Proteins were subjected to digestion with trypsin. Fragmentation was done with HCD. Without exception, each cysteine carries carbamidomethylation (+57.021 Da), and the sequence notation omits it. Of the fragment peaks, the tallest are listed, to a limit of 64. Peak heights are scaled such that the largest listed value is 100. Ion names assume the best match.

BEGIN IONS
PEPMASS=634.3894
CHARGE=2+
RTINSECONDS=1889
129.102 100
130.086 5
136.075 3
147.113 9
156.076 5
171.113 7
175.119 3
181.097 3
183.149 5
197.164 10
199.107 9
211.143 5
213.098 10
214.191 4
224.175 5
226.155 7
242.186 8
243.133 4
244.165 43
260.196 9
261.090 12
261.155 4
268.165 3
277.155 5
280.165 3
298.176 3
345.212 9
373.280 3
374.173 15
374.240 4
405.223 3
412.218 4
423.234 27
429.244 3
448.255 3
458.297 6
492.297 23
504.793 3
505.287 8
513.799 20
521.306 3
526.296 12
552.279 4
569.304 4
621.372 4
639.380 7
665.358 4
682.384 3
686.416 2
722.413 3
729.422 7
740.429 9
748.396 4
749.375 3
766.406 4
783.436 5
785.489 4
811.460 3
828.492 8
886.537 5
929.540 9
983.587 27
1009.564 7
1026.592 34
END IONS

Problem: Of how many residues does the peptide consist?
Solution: 11 residues.

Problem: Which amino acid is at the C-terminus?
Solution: Lysine, K.

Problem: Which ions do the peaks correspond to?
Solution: 147.113 = y1, 244.165 = y2, 345.212 = y3, 458.297 = y4, 729.422 = y6, 828.492 = y7, 929.540 = y8, 1026.592 = y9, 513.799 = y9++, 242.186 = b2, 129.102 = y1-H2O, 130.086 = y1-NH3, 226.155 = y2-H2O, 811.460 = y7-NH3, 1009.564 = y9-NH3, 504.793 = y9-H2O++, 505.287 = y9-NH3++, 224.175 = b2-H2O, 214.191 = a2, 280.165 = PTV-H2O internal, 298.176 = PTV internal, 569.304 = PTVN(+0.98)R internal, 682.384 = PTVN(+0.98)RI internal

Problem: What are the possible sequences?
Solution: KIPTVN(+0.98)RITPK
Certainty: high

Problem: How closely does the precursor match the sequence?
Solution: Expected m/z 634.3903; deviation -1.4 ppm.

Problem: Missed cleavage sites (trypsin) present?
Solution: The chain stayed uncut after K1 and R7, which makes 2.

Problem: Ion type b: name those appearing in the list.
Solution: b2.

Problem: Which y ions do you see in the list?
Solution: y1, y2, y3, y4, y6, y7, y8 and y9.